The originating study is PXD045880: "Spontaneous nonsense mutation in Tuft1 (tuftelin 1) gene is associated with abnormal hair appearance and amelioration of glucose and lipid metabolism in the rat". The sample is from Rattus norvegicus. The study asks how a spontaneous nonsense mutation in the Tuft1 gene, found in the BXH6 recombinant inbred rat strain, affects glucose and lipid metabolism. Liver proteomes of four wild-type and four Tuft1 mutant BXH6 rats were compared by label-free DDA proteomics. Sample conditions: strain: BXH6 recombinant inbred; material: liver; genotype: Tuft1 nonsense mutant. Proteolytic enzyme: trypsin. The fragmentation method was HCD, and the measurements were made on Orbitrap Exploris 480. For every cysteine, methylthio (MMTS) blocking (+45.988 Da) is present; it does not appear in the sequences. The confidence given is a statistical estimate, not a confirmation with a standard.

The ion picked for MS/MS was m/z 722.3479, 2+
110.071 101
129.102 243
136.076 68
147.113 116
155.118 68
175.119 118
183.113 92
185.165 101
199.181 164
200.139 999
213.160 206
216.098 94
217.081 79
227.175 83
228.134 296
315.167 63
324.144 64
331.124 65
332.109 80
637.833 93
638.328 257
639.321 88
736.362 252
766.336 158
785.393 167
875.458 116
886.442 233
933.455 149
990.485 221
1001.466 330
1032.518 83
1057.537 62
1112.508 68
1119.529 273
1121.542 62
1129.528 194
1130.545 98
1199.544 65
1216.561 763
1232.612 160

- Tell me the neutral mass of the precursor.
  The calculation (m/z − 1.00728) × 2 returns 1442.681 Da.

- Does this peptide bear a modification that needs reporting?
  No reportable modification.

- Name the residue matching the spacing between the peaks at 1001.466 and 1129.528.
  The gap amounts to 128.062; the matching residue is glutamine (Q) at residue mass 128.059.

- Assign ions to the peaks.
  175.119	y(1)
638.328	y(6)
785.393	y(7)
886.442	y(8)
1001.466	y(9)
1129.528	y(10)
1216.561	y(11)
228.134	b(2)
315.167	b(3)
1112.508	y(10)-NH3
1199.544	y(11)-NH3
200.139	a(2)
216.098	internal SQ
217.081	internal DT
331.124	internal SQD

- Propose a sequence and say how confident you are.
  NISQDTFGTTFGR [99%]
Further peaks fit a co-eluting peptide: VLIEDGSGEAVLSR (2+, m/z 722.89): b(2) 213.160, y(9) 875.458, y(10) 990.485, y(11) 1119.529, y(12) 1232.612